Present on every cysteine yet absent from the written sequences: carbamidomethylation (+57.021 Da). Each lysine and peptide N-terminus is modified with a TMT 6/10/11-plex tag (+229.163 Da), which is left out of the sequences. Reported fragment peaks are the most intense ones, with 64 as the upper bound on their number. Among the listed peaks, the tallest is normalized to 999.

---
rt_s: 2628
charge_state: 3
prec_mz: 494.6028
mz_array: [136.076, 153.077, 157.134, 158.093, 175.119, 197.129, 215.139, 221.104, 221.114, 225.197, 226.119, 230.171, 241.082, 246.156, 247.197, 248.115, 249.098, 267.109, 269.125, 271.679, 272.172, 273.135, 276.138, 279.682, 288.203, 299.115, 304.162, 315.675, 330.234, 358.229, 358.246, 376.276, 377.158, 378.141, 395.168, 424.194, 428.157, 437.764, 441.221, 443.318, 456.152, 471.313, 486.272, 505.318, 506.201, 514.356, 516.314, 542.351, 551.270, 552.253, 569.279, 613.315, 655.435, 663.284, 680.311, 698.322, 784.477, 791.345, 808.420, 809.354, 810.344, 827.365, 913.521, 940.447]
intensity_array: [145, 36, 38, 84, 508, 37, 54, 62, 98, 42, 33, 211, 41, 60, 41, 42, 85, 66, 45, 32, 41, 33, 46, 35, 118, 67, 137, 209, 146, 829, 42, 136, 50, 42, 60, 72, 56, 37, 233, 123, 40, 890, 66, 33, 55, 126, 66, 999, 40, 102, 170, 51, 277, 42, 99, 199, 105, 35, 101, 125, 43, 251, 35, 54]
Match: QLALEEQHER [near certain, 99%]
Monoisotopic mass: 1480.7837 Da | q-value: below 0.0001 | Source protein: HECT domain E3 ubiquitin protein ligase 4 (Hectd4, E9Q2E4) | Protein positions: 109-118 | Precursor neutral mass: 1480.787 Da | Order not fixed by the main ion series: none
Fragment matches:
158.09,y1-NH3
175.12,y1
221.11,y3²⁺
230.17,tag ion
249.10,int HE-H2O
267.11,int HE
276.14,y4-H2O²⁺
304.16,y2
330.23,a1
358.23,b1
377.16,int EQH-H2O
395.17,int EQH
424.19,y3-NH3
441.22,y3
443.32,a2
471.31,b2
514.36,a3
542.35,b3
551.27,y4-H2O
552.25,y4-NH3
569.28,y4
655.44,b4
680.31,y5-H2O
698.32,y5
784.48,b5
809.35,y6-H2O
810.34,y6-NH3
827.37,y6
913.52,b6
940.45,y7

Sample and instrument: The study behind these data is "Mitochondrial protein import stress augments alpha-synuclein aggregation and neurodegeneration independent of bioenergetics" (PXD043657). Derived from Mus musculus. Conditions of this sample: material: spinal cord, Triton X-100 insoluble fraction; extract: 0.5% Triton X-100 insoluble fraction. The sample was digested using trypsin. The peptides were measured on Orbitrap Fusion Lumos.